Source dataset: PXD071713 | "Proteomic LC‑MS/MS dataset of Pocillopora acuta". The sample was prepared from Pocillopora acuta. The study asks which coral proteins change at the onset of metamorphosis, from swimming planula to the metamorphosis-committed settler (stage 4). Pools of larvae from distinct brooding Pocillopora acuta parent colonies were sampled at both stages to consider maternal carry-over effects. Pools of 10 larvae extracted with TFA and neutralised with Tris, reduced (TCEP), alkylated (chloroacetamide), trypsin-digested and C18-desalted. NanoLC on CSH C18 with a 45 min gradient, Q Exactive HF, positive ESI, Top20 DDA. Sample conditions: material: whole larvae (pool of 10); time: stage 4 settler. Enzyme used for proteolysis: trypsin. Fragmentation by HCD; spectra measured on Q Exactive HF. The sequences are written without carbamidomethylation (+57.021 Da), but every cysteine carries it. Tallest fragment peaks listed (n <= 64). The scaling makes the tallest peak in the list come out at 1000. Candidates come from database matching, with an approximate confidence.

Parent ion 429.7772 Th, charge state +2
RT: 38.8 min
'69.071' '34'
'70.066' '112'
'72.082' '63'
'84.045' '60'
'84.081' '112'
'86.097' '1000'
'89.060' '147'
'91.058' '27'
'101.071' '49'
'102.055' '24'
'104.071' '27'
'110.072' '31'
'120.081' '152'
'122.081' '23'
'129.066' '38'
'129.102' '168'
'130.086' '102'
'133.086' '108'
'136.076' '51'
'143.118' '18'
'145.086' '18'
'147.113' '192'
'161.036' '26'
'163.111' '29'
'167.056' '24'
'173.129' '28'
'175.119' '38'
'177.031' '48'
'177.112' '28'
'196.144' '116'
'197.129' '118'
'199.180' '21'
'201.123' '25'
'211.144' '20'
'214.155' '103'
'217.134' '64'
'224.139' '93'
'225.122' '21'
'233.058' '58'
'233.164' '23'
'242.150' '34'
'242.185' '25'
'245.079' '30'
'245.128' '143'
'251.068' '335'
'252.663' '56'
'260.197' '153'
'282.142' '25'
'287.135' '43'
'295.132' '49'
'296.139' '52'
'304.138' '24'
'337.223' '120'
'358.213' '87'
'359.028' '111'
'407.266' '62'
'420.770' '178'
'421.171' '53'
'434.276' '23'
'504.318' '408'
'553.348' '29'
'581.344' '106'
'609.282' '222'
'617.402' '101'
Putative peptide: QIIPFLK
Posterior probability: 99%
Modified residues: none; Theoretical neutral mass: 857.5375 Da; Explained intensity: 63%; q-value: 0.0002; Neutral mass: 857.540 Da; Order not fixed by the main ion series: Q1-I2
Ions assigned:
y1: 147.113
y2: 260.197
y3: 407.266
y4: 504.318
y4++: 252.663
y5: 617.402
b2: 242.150
y1-H2O: 129.102
y1-NH3: 130.086
y2-H2O: 242.185
b2-H2O: 224.139
b2-NH3: 225.122
b3-H2O: 337.223
b4-H2O: 434.276
b5-H2O: 581.344
a1: 101.071
a2: 214.155
parent-H2O++: 420.770
int IP: 211.144
int PF-CO: 217.134
int PF: 245.128
int IPF: 358.213
imm P: 70.066
imm Q-NH3: 84.045
imm K-NH3: 84.081
imm L/I: 86.097
imm F: 120.081